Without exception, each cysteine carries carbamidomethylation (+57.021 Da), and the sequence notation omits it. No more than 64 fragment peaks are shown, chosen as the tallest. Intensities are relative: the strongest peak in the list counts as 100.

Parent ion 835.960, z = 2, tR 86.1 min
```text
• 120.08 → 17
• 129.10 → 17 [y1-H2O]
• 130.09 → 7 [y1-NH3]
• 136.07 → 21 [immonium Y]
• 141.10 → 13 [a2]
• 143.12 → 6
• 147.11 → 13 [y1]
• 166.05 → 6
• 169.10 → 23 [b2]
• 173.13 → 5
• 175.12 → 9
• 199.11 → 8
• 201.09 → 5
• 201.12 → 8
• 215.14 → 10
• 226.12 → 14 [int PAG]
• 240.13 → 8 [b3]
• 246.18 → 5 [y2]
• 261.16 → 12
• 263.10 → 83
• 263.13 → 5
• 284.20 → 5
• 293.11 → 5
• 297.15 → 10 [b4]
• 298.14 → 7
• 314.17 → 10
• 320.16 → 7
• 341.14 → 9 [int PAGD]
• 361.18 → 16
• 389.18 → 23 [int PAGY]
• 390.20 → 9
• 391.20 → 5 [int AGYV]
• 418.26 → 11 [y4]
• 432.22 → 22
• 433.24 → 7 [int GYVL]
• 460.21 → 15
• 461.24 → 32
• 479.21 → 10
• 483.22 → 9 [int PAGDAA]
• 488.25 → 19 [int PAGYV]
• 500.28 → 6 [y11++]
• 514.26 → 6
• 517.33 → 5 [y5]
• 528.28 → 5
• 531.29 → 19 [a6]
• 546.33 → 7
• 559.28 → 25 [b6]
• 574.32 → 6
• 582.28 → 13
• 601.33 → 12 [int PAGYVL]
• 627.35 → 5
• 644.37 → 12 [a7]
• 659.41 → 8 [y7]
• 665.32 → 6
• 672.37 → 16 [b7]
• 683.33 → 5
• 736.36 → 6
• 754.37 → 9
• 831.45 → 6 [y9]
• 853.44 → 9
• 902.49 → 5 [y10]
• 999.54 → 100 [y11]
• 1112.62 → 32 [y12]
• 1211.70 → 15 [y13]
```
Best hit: APAGYVLPAGDAAVTAVK (confidence 99%)
Chemical formula: C76H123N19O23
Matched intensity: 55%
Cleavages seen: 13 of 17
Neutral mass: 1669.905 Da
Order not fixed by the main ion series: A1-P2, G10-D11, T15-A16

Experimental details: The digestion used trypsin. Data were collected with HCD fragmentation on Q Exactive Plus.